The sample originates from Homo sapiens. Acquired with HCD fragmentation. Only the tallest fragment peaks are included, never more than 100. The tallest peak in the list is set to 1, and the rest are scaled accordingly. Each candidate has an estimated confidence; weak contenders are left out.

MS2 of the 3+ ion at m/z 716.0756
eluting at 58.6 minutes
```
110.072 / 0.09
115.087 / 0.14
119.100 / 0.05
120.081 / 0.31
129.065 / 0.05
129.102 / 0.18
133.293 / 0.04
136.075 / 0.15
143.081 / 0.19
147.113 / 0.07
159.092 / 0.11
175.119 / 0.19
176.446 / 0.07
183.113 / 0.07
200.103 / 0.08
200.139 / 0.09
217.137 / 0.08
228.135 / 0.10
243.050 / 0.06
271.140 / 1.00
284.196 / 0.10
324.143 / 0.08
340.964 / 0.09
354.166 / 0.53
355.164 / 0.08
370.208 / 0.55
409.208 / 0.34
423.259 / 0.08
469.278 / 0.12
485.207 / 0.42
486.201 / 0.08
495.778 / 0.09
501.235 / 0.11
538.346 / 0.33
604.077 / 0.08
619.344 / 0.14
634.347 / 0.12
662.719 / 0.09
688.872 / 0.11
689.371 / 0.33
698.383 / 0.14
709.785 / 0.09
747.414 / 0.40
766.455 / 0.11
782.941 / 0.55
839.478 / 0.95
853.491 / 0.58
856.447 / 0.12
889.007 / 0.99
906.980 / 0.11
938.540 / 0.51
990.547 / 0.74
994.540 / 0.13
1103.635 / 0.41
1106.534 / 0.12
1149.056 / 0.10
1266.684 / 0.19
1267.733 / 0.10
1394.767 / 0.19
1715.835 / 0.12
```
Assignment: AAQVVLAVQYLHSLDLIHR
ID confidence: almost certain, 99%
Modified residues: none
Formula: C98H160N28O26
Mass error: -0.4 ppm
Cleavages seen: 13 of 18
Source protein: cAMP-dependent protein kinase catalytic subunit gamma (PRKACG, P22612)
Location: 148-166
Observed mass: 2145.205 Da
Fragment matches:
  175.119 y1
  538.346 y4
  766.455 y6
  853.491 y7
  990.547 y8
  495.778 y8^2
  1103.635 y9
  1266.684 y10
  1394.767 y11
  782.941 y13^2
  839.478 y14^2
  889.007 y15^2
  938.540 y16^2
  143.081 b2
  271.140 b3
  370.208 b4
  469.278 b5
  688.872 y11-H2O^2
  689.371 y11-NH3^2
  115.087 a2
  200.103 int. AQ
  200.139 int. QV-CO
  228.135 int. QV
  284.196 int. VLA
  110.072 imm H
  136.075 imm Y